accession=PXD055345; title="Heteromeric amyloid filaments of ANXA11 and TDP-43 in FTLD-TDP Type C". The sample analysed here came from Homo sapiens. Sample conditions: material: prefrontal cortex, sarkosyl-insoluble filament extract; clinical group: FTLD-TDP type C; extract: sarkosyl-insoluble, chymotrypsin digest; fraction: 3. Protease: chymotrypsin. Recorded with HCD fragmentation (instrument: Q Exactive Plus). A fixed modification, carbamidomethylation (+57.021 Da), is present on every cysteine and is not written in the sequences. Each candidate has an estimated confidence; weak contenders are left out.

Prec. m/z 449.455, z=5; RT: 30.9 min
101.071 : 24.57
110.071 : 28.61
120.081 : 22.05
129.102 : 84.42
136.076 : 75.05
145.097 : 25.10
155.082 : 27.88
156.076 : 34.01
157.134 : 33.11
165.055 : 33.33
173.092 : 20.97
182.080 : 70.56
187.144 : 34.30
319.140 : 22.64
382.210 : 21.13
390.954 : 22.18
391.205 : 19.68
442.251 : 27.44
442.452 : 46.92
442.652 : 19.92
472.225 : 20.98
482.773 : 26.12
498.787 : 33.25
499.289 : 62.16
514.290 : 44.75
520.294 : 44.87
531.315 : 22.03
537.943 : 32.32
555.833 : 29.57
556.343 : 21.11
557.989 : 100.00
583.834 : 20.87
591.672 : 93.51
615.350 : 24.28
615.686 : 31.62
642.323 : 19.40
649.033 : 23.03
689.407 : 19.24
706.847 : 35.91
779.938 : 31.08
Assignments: 182.080: y1, 319.140: y2, 779.938: y12++, 520.294: y12+++, 557.989: y13+++, 591.672: y14+++, 615.350: y15+++, 649.033: y16+++, 382.210: b4-H2O, 101.071: a1, 110.071: imm(H), 136.076: imm(Y), 615.686: y15+++ isotope
Hits:
* QAVTATLEEKRKEKAKIHY (0.90)
Share of listed intensity explained: 41%
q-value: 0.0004
Order taken from the database: Q1-V3, E8-I17